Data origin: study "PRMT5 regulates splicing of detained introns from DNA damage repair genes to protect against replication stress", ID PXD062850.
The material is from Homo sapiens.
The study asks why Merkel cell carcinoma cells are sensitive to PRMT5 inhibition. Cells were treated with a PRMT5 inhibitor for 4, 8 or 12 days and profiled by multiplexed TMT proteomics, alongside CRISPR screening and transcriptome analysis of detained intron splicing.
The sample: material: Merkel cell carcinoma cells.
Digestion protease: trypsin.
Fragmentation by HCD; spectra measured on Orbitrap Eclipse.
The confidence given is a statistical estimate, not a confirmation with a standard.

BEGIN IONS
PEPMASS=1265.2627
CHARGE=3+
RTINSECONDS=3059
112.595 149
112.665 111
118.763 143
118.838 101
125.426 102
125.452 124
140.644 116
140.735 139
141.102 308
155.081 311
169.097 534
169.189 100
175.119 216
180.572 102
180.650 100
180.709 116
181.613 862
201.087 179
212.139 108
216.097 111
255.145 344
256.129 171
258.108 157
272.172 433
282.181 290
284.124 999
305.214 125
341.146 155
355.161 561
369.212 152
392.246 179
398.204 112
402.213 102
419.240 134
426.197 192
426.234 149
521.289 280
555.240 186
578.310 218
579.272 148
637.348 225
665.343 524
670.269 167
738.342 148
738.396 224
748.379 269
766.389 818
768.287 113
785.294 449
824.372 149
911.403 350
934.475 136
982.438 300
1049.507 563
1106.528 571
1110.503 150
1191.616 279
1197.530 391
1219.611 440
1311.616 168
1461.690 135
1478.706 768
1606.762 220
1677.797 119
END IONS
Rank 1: [+304.2071]-SEGSTPADGLPGEAAEDDLAGAPALSQASSGTC[+57.0215]FPR, very high, 99%
Explained intensity: 77%
Bond coverage: 21 of 35
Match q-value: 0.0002
Protein's organism: Homo sapiens
Measured neutral mass: 3792.766 Da
Order not fixed by the main ion series: P6-A7, P11-L19, G21-A22, P23-L25, S30-T32
Matched peaks: y1 = 175.119, y2 = 272.172, y3 = 419.240, y4 = 579.272, y7 = 824.372, y8 = 911.403, y9 = 982.438, y10 = 1110.503, y11 = 1197.530, y14 = 1478.706, y16 = 1606.762, y17 = 1677.797, b1 = 392.246, b2 = 521.289, b3 = 578.310, b4 = 665.343, b5 = 766.389, b7 = 934.475, b8 = 1049.507, b9 = 1106.528, b10 = 1219.611, y2-NH3 = 255.145, y3-NH3 = 402.213, y14-NH3 = 1461.690, b5-H2O = 748.379, a4 = 637.348, a5 = 738.396, a10 = 1191.616, PA-CO internal = 141.102, PG internal = 155.081, PA internal = 169.097, EA internal = 201.087, SQ internal = 216.097, GEA internal = 258.108, PAL internal = 282.181, PAD internal = 284.124, PADG internal = 341.146, PGEA internal = 355.161, PALS internal = 369.212, PGEAA internal = 426.197, PGEAAE internal = 555.240, tag ion = 305.214